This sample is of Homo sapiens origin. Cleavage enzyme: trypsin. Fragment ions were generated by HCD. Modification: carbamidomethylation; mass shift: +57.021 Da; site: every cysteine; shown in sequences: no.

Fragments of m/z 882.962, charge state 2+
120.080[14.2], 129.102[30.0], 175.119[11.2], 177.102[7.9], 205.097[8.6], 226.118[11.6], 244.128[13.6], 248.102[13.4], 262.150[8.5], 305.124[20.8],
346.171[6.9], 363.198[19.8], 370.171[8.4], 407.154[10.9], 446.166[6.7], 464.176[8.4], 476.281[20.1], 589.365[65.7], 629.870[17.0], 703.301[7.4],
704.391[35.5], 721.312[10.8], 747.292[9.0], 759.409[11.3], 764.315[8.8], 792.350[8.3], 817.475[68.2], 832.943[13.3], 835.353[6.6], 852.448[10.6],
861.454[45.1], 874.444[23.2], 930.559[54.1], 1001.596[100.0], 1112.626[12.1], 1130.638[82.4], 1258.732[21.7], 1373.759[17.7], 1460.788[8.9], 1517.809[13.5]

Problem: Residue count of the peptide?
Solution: Its length is 16 residues.

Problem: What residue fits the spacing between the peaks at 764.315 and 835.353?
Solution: They sit 71.038 apart, and that matches alanine (A) (residue mass 71.037).

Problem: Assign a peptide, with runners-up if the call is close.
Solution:
- (carb)-GFGSDKEAILDIITSR, probability 99%

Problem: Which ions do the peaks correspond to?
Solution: 1001.60 y9; 1130.64 y10; 817.48 y7; 589.37 y5; 930.56 y8; 704.39 y6; 874.44 prec-NH3++; 1258.73 y11; 305.12 b3; 476.28 y4; 363.20 y3; 1373.76 y12; 629.87 y11++; 120.08 F immonium; 244.13 int. DK; 1517.81 y14; 248.10 b2; 832.94 y15++; 1112.63 y10-H2O; 759.41 y14++; 175.12 y1; 407.15 int. FGSD; 747.29 b7-NH3; 1460.79 y13; 764.32 b7; 205.10 int. FG; 262.15 y2; 177.10 int. FG-CO; 346.17 y3-NH3; 835.35 b8